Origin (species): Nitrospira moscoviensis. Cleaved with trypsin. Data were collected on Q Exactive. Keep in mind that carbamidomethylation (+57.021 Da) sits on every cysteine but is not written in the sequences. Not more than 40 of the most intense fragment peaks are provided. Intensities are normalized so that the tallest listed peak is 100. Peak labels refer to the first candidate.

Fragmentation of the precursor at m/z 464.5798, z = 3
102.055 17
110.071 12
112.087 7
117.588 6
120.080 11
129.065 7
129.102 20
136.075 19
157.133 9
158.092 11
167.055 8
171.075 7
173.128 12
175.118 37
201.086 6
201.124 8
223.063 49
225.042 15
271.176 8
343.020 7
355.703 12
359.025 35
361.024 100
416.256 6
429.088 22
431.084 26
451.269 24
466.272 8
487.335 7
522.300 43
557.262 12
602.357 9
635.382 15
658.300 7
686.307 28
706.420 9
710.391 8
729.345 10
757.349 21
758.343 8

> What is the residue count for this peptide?
It has 12 residues.

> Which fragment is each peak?
102.055 → immonium E
112.087 → immonium R-NH3
120.080 → b2-NH3 2+
136.075 → immonium Y
158.092 → y1-NH3
175.118 → y1
271.176 → y2-NH3
451.269 → y3
522.300 → y4
557.262 → b5
635.382 → y5
686.307 → b6
706.420 → y6
729.345 → a7
757.349 → b7

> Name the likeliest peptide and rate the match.
VRDGEEALAYLR
Est. probability: 99%

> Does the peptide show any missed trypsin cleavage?
missed=1; after R2.

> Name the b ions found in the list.
b5, b6 and b7.